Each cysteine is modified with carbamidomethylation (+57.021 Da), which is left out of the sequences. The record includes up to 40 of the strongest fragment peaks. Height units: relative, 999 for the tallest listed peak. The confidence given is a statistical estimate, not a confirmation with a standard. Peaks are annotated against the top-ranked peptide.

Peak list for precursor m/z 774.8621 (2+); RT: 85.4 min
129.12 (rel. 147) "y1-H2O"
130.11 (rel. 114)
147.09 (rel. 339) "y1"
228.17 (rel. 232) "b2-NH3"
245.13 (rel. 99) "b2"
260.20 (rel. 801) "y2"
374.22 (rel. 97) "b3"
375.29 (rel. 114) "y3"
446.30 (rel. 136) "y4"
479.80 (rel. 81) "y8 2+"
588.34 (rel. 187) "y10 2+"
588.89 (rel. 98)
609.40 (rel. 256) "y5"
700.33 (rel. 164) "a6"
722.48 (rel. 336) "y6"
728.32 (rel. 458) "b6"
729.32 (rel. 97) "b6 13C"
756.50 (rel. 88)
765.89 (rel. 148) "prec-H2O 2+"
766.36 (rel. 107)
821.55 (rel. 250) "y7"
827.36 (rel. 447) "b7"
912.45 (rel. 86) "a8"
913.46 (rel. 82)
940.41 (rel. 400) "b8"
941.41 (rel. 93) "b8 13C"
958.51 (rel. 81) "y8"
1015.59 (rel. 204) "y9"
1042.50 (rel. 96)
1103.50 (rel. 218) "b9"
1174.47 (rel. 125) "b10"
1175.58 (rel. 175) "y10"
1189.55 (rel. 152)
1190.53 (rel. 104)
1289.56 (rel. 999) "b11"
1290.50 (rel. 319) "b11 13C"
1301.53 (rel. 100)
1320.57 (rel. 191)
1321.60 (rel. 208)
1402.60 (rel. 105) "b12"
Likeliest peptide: FN[-17.0265]ECGHVLYADIK
Match probability: 0.75

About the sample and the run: Sample organism: Homo sapiens. Digestion: trypsin. Fragmentation by HCD; spectra measured on Orbitrap Fusion Lumos. MS2 resolution: low (0.5 m/z tolerance).